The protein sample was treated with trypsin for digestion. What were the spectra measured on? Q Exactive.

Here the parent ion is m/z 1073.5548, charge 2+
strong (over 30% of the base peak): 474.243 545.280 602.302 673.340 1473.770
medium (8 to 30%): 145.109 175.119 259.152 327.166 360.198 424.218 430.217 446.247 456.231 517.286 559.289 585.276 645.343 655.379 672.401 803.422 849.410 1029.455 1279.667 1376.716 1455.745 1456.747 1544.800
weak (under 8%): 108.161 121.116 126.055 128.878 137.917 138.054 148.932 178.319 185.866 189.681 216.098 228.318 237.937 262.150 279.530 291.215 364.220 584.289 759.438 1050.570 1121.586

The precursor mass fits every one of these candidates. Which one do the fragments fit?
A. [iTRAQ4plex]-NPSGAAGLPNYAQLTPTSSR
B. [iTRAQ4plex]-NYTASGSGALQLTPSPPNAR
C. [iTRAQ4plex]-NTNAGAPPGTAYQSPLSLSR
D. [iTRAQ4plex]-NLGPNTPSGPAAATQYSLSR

Choice C, [iTRAQ4plex]-NTNAGAPPGTAYQSPLSLSR. Matched b and y ion counts: 3 for A, 3 for B, 16 for C and 3 for D.

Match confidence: almost certain
Marked peaks: 175.119 -> y1; 262.150 -> y2; 672.401 -> y6; 759.438 -> y7; 1050.570 -> y9; 1121.586 -> y10; 1279.667 -> y12; 1376.716 -> y13; 1473.770 -> y14; 1544.800 -> y15; 259.152 -> b1; 360.198 -> b2; 474.243 -> b3; 545.280 -> b4; 602.302 -> b5; 673.340 -> b6; 655.379 -> y6-NH3; 1455.745 -> y14-H2O; 1456.747 -> y14-NH3; 456.231 -> b3-H2O; 584.289 -> b5-H2O; 585.276 -> b5-NH3; 446.247 -> a3; 517.286 -> a4; 645.343 -> a6; 216.098 -> internal TN; 327.166 -> internal PGTA; 424.218 -> internal PPGTA; 145.109 -> cleaved tag